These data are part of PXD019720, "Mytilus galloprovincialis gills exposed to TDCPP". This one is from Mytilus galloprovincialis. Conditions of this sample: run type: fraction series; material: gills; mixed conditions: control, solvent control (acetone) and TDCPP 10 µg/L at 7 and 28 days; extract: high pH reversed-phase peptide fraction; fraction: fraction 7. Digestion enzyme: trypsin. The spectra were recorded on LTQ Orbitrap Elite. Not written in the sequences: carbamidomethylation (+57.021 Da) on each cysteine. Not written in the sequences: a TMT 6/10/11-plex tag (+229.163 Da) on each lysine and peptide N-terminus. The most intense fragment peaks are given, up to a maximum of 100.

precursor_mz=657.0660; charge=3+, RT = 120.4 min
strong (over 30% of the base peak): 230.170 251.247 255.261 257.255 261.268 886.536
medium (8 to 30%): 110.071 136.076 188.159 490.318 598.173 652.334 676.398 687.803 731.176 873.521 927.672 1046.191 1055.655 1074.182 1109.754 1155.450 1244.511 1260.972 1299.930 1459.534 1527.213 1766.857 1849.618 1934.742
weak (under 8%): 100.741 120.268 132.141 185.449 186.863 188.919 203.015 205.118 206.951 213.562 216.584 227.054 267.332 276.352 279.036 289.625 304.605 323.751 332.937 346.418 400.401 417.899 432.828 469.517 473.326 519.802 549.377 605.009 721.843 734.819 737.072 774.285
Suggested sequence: NKGDPIPIWNK (90%)
Modifications: only the fixed ones; Molecular formula: C83[13C]12H152N19[15N]3O22; From protein: Uncharacterized protein (MGAL_10B014885, A0A8B6HG90); Residues: 369-379; Species: Mytilus galloprovincialis; Stretches of unproven order: N1-D4, P5-I6, P7-I8, N10-K11
Annotation:
| m/z | ion |
|---|---|
| 230.170 | intact tag |
| 490.318 | y2 |
| 676.398 | y3 |
| 873.521 | b4 |
| 886.536 | y5 |